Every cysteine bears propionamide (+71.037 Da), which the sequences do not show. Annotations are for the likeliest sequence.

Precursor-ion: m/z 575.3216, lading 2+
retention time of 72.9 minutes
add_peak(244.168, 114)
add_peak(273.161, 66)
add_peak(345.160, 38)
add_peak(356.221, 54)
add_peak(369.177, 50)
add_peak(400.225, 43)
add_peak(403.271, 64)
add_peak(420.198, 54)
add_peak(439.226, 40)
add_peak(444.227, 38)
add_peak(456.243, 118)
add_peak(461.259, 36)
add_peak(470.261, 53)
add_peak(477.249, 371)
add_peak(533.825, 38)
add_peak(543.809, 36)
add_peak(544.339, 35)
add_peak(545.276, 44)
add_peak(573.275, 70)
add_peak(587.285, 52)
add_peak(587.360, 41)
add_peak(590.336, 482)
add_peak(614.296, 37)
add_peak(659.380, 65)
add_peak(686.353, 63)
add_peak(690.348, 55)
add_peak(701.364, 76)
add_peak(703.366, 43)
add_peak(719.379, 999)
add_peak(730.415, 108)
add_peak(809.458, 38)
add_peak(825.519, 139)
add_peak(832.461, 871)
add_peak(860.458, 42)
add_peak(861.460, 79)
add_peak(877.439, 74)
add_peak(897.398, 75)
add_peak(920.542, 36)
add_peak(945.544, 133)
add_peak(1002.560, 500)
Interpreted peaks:
477.25	y4
590.34	y5
719.38	y6
832.46	y7
945.54	y8
1002.56	y9
701.36	y6-H2O
345.16	int. ICG
356.22	int. LLE
444.23	int. ICGV
First choice: FGLLEICGVK (confidence 99%)
Monoisotopic mass: 1148.6264 Da
Error: +2.0 ppm
Matched intensity: 66%
Bonds covered: 6 of 9
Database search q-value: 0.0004
From protein: Prostaglandin reductase 1 (PTGR1, Q14914)
Organism: Homo sapiens
Observed mass: 1148.629 Da

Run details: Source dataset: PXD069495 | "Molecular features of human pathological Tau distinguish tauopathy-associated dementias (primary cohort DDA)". Species: Homo sapiens. Sample conditions: material: cerebral cortex; clinical group: chronic traumatic encephalopathy; extract: sarkosyl-insoluble fraction. Proteolysis was carried out with trypsin. Instrument: timsTOF Pro.